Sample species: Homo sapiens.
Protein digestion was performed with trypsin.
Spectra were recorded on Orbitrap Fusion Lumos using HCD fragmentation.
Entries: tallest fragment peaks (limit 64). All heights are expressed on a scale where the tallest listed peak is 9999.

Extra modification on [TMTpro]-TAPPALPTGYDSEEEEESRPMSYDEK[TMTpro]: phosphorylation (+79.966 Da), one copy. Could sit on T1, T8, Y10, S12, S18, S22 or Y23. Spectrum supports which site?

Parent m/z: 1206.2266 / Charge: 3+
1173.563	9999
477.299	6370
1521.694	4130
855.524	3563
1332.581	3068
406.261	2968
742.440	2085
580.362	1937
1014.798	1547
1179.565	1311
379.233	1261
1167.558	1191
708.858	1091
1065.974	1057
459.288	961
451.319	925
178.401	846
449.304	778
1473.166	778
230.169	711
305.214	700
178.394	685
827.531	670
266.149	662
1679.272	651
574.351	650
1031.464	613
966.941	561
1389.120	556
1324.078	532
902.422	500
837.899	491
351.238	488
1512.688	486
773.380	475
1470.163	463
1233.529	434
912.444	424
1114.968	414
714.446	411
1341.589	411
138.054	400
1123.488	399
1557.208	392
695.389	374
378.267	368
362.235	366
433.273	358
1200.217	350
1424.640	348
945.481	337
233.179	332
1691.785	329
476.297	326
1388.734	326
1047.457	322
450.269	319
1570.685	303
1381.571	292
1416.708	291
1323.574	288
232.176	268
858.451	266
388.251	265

The modified site is S12, giving [TMTpro]-TAPPALPTGYDS[Phospho]EEEEESRPMSYDEK[TMTpro]. Placement on S12 fits y15 2+ at 1114.968 and b11 at 1388.734; placement on Y10 does not. There is a fit between y15 2+ at 1114.968 and b11 at 1388.734 and S12, and none between y15 2+ at 1114.968 and b11 at 1388.734 and T8. When tested against y9 2+ at 708.858, y13 2+ at 966.941 and y14 2+ at 1031.464, the placement at S12 holds and the placement at S18 does not.

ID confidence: 0.99
Labelled peaks: internal APP at 266.149; intact tag at 305.214; a1 at 378.267; internal PPAL at 379.233; b1 at 406.261; a2 at 449.304; y1 at 451.319; b2-H2O at 459.288; b2 at 477.299; b3 at 574.351; y2 at 580.362; y3 at 695.389; y9 2+ at 708.858; a5 at 714.446; b5 at 742.440; y10 2+ at 773.380; a6 at 827.531; y11 2+ at 837.899; b6 at 855.524; y4 at 858.451; y12 2+ at 902.422; y5 at 945.481; y13 2+ at 966.941; y14 2+ at 1031.464; y24 3+ at 1047.457; y15-H3PO4 2+ at 1065.974; y15 2+ at 1114.968; y16-H3PO4 2+ at 1123.488; parent-H2O 3+ at 1200.217; y18-H3PO4 2+ at 1233.529; y20-H3PO4 2+ at 1332.581; y20 2+ at 1381.571; b11 at 1388.734; y21-H3PO4 2+ at 1389.120; y9 at 1416.708; y22-H3PO4 2+ at 1424.640; b24-H3PO4 2+ at 1470.163; y23-H3PO4 2+ at 1473.166; y24-H3PO4 2+ at 1521.694; y25-H3PO4 2+ at 1557.208; y24 2+ at 1570.685